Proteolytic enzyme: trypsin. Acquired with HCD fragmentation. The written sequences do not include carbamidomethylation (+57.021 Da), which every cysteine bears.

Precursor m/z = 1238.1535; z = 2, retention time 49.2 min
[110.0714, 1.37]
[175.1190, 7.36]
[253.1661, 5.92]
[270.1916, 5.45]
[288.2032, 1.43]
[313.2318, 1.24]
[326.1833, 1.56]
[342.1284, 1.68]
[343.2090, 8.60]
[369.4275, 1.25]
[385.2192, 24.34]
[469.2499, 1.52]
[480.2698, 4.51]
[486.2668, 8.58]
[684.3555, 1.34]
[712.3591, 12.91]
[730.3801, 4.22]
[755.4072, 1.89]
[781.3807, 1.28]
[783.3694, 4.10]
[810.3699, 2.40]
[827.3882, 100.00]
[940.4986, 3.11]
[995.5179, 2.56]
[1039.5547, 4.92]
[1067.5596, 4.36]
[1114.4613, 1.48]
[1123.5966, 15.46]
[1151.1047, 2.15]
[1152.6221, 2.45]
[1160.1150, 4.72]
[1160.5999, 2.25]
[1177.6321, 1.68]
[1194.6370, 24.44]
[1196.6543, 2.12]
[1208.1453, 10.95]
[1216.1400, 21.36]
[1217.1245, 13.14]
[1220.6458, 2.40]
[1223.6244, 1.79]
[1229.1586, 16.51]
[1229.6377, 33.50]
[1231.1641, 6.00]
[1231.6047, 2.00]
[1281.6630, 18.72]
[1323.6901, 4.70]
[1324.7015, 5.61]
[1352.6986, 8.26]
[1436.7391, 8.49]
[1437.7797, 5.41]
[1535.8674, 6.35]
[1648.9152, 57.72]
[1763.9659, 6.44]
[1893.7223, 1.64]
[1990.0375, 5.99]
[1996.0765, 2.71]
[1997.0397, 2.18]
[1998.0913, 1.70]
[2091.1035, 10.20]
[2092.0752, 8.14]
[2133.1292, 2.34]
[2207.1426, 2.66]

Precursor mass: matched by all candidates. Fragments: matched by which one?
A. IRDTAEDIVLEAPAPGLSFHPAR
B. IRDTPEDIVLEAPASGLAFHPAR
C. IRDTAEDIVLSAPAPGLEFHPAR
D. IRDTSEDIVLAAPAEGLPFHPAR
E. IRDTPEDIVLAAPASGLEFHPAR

IRDTPEDIVLEAPASGLAFHPAR, candidate B.

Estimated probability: 99%
Marked peaks:
110.0714	H immonium
175.1190	y1
253.1661	b2-NH3
270.1916	b2
326.1833	y3-NH3
342.1284	internal PED
343.2090	y3
385.2192	b3
480.2698	y4
486.2668	b4
712.3591	b6
810.3699	b7-NH3
827.3882	b7
995.5179	y19++
1039.5547	b9
1123.5966	y11
1151.1047	b22++
1152.6221	b10
1177.6321	y12-NH3
1194.6370	y12
1229.1586	parent-H2O++
1229.6377	parent-NH3++
1281.6630	b11
1323.6901	y13
1324.7015	a12
1352.6986	b12
1436.7391	y14
1648.9152	y16
1763.9659	y17
1990.0375	y19
1996.0765	b19
2091.1035	y20
2133.1292	b20